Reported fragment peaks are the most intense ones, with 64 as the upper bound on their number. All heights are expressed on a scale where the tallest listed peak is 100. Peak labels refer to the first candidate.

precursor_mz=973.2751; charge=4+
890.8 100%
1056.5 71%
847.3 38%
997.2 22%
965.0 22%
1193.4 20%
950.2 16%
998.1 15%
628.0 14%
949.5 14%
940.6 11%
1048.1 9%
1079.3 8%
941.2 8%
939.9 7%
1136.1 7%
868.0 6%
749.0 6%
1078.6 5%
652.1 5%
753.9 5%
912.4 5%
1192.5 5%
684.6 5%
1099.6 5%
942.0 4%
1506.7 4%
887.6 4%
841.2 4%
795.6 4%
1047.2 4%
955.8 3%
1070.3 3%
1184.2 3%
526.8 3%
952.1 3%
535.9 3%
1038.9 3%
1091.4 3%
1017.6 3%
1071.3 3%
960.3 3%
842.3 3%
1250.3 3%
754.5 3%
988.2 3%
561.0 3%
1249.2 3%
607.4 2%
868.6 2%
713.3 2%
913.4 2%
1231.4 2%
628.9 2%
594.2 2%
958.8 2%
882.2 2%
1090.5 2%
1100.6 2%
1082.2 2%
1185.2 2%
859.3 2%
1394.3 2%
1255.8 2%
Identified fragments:
y7++	628.0
y11++	847.3
y12++	890.8
y14++	997.2
y15++	1078.6
y18++	1249.2
b5+	713.3
b7+	912.4
b12+	1506.7
b14++	868.0
b15++	949.5
b17++	1056.5
b18++	1099.6
b7+ M+1	913.4
Best match: [+229.1629]-VAAELQAGTC[+57.0215]YINNYNVSPVELPFGGYK[+229.1629]K[+229.1629] (almost certain)
Chemical formula: C169[13C]12H280N39[15N]3O50S | Explained intensity: 54% | Bonds covered: 9 of 28 | Organism: Mus musculus

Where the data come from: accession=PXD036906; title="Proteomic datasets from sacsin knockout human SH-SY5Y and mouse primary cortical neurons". The sample material stems from Mus musculus. Digested with trypsin. Fragmentation technique: CID. Fragment m/z values are accurate only to about 0.5.